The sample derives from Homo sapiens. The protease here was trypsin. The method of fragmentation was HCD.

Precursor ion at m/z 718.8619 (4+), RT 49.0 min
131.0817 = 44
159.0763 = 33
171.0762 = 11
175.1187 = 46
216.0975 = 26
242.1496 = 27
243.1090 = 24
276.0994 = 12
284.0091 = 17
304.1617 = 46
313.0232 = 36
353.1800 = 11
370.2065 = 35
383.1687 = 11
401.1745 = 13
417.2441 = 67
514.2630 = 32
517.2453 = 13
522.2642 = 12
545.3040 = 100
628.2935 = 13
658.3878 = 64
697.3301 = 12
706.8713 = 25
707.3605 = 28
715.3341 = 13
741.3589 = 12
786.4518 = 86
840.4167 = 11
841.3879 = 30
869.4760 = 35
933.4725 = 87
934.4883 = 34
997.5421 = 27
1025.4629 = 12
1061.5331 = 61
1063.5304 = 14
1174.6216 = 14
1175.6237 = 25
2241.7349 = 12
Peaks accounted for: y1 175.1187; y2 304.1617; y3 417.2441; y4 545.3040; y5 658.3878; y6 786.4518; y7 933.4725; y8 1061.5331; y9 1174.6216; b2 159.0763; b3 216.0975; b5 401.1745; b6 514.2630; b8 715.3341; y8-CH4SO 997.5421; y8-H2O 2+ 522.2642; y11-H2O 2+ 706.8713; y11-NH3 2+ 707.3605; b5-H2O 383.1687; b8-H2O 697.3301; b10-H2O 841.3879; b12-H2O 1025.4629; a2 131.0817; QL internal 242.1496; GGQ internal 243.1090; QM[+15.9949] internal 276.0994; QLQ internal 370.2065; QLQM[+15.9949] internal 517.2453
Call: SAGGQLNSSGPSASQLQQLQM[+15.9949]QLQLER
Confidence in the match: very strong
PTMs: oxidation on M21
Molecular formula: C117H198N38O44S
Intensity explained: 81%
Order not fixed by the main ion series: S1-A2, G4-Q5, N7-S8, S9-Q18